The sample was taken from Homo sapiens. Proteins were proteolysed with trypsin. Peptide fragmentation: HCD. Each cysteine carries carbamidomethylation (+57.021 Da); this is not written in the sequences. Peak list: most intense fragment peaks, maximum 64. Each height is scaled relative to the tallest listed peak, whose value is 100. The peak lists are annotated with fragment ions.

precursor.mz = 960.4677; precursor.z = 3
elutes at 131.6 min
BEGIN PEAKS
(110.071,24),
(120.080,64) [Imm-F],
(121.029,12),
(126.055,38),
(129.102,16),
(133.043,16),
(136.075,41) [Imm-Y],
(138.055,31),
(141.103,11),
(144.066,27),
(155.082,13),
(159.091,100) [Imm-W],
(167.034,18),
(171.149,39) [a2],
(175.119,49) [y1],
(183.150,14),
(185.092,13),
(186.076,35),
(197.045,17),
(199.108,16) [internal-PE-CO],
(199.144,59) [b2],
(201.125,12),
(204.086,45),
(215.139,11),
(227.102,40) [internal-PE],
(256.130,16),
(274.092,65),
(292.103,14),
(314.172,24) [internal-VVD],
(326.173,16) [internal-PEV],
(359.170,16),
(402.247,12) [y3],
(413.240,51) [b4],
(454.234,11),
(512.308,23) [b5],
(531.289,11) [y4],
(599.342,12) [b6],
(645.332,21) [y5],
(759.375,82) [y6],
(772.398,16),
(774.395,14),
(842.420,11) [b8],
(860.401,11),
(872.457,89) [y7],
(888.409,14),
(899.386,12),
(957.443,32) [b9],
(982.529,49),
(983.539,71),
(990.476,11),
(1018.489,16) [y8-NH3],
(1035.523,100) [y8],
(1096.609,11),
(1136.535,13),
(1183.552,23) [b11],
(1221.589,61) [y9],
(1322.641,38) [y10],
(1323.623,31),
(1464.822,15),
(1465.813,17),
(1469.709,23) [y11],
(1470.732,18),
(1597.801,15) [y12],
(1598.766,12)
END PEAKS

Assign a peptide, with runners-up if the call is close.
1) VVVDVSQDDPEVQFTWYINNEQVR	0.99

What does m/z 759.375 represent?
Peak m/z 759.375 -> y6: the last 6 residues (NNEQVR), charge 1+.